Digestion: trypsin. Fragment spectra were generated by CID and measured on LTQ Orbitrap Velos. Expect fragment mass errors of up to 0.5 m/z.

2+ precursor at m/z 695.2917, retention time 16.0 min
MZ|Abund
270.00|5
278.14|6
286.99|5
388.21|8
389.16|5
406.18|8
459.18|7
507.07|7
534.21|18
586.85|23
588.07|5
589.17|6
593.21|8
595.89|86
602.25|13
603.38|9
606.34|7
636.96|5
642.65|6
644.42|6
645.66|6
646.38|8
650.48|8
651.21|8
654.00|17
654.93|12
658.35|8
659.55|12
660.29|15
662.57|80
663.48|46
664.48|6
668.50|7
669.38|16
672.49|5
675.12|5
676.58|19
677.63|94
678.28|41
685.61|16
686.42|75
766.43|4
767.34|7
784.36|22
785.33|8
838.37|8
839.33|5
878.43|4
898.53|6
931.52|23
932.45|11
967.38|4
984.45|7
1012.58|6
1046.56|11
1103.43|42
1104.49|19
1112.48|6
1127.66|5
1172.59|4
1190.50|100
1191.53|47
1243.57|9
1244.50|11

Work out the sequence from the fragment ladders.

With a charge of 2+, the precursor at m/z 695.2917 amounts to 1388.569 Da as a neutral molecule.

Reading the y ions from the C-terminus, with water plus a proton (19.018) as the start:
y2 278.14: +259.12 = a gap (could be K/Q + M, in either order)
y3 406.18: +128.04 = K/Q
y4 534.21: +128.03 = K/Q
y6 784.36: +250.15 = a gap (could be H + L/I, or S + Y, in either order)
y7 931.52: +147.16 = a mass that would fit F, or M(+15.99)
y8 1046.56: +115.04 = D
y9 1103.43: +56.87 = G
y10 1190.50: +87.07 = S
Delta (MH+ - last y): 199.08 = a gap (could be A + K/Q, in either order)

For the b series, read from the N-terminus and start from a proton (1.007):
b? 459.18: +458.17 = residues not identified by this step
b? 606.34: +147.16 = a mass that would fit F, or M(+15.99)
b? 984.45: +378.11 = residues not identified by this step
b? 1112.48: +128.03 = K/Q
b? 1243.57: +131.09 = M
Beyond the last b ion, up to the whole peptide (MH+, less water): 128.00 = K/Q

Result: {199.08}SGD{147.16}{250.15}(K/Q)(K/Q)M(K/Q), incomplete where a mass is shown.

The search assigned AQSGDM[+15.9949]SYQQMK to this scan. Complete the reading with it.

- AQ: calculated 199.096, observed 199.08
- M[+15.9949]: calculated 147.035, observed 147.16
- SY: calculated 250.095, observed 250.15
Whole peptide: calculated 1388.570 Da, measured 1388.569.

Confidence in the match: 0.99
Peaks accounted for: b3-NH3 at 270.00, y2 at 278.14, y3-H2O at 388.21, y3 at 406.18, b5 at 459.18, y4 at 534.21, y10-H2O^2 at 586.85, b6-NH3 at 589.17, y10^2 at 595.89, b6 at 606.34, precursor-H2O^2 at 686.42, y6-H2O at 766.43, y6-NH3 at 767.34, y6 at 784.36, y6+i at 785.33, b8-H2O at 838.37, y7 at 931.52, y7+i at 932.45, b9-NH3 at 967.38, b9 at 984.45, y8 at 1046.56, y9 at 1103.43, y9+i at 1104.49, b10 at 1112.48, y10-H2O at 1172.59, y10 at 1190.50, y10+i at 1191.53, b11 at 1243.57